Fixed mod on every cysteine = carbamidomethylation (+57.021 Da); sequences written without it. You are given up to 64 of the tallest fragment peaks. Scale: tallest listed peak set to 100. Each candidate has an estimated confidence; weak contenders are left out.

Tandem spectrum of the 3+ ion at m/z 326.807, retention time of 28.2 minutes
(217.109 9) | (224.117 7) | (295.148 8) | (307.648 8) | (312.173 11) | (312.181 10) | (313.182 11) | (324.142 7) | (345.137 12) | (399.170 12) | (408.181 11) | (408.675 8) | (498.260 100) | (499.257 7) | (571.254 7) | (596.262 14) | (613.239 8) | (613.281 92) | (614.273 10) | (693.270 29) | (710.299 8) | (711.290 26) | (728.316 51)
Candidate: YSDDWHR (0.99)
Molecular formula: C43H55N13O14
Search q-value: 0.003
Measured neutral mass: 977.399 Da
Assignments:
y2-NH3 295.148
y2 312.181
y6-H2O++ 399.170
y6++ 408.181
y3 498.260
y4-NH3 596.262
y4 613.281
y5-H2O 710.299
y5-NH3 711.290
y5 728.316

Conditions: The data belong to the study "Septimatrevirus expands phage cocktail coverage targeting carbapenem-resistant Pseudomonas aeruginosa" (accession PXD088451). Digestion of the proteins employed trypsin. Instrument | timsTOF HT.